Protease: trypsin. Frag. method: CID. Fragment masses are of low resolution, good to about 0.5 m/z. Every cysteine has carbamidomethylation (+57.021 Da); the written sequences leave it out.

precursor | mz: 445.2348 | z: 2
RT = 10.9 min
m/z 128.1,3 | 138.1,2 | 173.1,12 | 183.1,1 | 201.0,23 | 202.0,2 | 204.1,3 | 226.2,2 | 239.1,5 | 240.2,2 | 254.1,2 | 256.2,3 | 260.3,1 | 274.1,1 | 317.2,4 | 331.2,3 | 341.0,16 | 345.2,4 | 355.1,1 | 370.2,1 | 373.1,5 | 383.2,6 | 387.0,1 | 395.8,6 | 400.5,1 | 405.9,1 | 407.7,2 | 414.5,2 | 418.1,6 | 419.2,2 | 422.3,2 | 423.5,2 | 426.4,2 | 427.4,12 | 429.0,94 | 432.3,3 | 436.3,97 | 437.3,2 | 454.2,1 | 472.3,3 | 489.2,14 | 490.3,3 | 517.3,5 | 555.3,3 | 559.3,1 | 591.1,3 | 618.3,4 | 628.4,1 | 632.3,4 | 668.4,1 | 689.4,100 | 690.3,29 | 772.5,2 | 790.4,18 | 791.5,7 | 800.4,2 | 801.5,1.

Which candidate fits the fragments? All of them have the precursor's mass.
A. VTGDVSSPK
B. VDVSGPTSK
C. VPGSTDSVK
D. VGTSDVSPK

The answer is VTGDVSSPK, option A. The b and y ions that match come to 12 for A, 5 for B, 4 for C and 6 for D.

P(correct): 99%
Peak annotations: {"173.1": "a2", "201.0": "b2", "331.2": "y3", "373.1": "b4", "395.8": "y8^2", "418.1": "y4", "419.2": "y4 isotope", "436.3": "parent-H2O^2", "472.3": "b5", "517.3": "y5", "618.3": "a7", "632.3": "y6", "689.4": "y7", "690.3": "y7 isotope", "772.5": "y8-H2O", "790.4": "y8", "791.5": "y8 isotope"}